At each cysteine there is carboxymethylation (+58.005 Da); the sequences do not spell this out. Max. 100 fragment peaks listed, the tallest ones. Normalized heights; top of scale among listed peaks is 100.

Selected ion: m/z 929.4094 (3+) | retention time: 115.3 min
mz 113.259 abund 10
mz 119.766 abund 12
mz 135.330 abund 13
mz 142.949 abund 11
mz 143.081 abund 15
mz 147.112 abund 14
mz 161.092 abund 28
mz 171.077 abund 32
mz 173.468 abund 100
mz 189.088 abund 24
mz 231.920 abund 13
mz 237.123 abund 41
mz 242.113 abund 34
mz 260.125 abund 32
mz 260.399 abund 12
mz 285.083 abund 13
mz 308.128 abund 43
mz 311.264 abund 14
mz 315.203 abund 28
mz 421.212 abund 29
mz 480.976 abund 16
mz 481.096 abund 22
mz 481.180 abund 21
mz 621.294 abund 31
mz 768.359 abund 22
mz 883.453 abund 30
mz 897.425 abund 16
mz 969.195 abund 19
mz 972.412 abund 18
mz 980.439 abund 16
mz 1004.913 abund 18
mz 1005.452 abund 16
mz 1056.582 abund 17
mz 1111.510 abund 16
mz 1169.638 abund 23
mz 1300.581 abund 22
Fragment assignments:
* 147.112 = y1 +K
* 308.128 = y2 +C
* 421.212 = y3 +L
* 621.294 = y5 +AE
* 768.359 = y6 +F
* 189.088 = b2 +TS
* 260.125 = b3 +A
* 980.439 = y8-CH4SO
* 171.077 = b2-H2O
* 242.113 = b3-H2O
* 161.092 = a2
Sequences that fit:
* TSAAQAIHPGCGFLSENM[Oxidation]EFAELCK, 0.90
Modified residues: oxidation on M18; Monoisotopic mass: 2785.2034 Da; Share of listed intensity explained: 36%; Cleavages seen: 7 of 24; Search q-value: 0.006; Observed mass: 2785.206 Da; Stretches of unproven order: T1-S2, A4-E19, A21-E22

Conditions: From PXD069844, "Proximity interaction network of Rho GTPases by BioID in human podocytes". The sample was obtained from Homo sapiens. Sample conditions: material: immortalized podocytes, streptavidin pulldown. The digesting enzyme was trypsin. Spectra were acquired on Orbitrap Fusion.